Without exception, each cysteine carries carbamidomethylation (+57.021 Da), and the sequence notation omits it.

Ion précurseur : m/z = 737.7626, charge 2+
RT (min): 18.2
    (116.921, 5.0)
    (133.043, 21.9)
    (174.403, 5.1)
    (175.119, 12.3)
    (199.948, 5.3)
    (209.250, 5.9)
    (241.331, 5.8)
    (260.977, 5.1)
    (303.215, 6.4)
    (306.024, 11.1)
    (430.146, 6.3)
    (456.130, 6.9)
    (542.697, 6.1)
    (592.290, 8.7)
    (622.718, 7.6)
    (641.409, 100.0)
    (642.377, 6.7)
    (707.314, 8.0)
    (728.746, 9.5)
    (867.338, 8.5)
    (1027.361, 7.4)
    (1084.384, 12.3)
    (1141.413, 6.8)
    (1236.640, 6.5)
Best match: ETCGCCDCEKR
Conf.: very strong, 99%
Lower-ranked matches: nothing close
Cleavages seen: 8 of 10
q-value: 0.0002
Protein: Collagen alpha-2(VI) chain (COL6A2, P12110)
Position in protein: 600-610
Measured neutral mass: 1473.511 Da
Peaks accounted for:
    (116.921, 5.0) (n/a)
    (133.043, 21.9) (C(cam) immonium)
    (174.403, 5.1) (n/a)
    (175.119, 12.3) (y_1)
    (199.948, 5.3) (n/a)
    (209.250, 5.9) (n/a)
    (241.331, 5.8) (n/a)
    (260.977, 5.1) (n/a)
    (303.215, 6.4) (y_2)
    (306.024, 11.1) (n/a)
    (430.146, 6.3) (b_4-H2O)
    (456.130, 6.9) (n/a)
    (542.697, 6.1) (y_8++)
    (592.290, 8.7) (y_4)
    (622.718, 7.6) (y_9++)
    (641.409, 100.0) (n/a)
    (642.377, 6.7) (n/a)
    (707.314, 8.0) (y_5)
    (728.746, 9.5) (p-H2O++)
    (867.338, 8.5) (y_6)
    (1027.361, 7.4) (y_7)
    (1084.384, 12.3) (y_8)
    (1141.413, 6.8) (n/a)
    (1236.640, 6.5) (n/a)

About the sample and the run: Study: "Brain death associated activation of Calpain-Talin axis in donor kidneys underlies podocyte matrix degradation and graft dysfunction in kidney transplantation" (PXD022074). Organism of origin: Homo sapiens. Cleaved with trypsin. Measured on Q Exactive HF.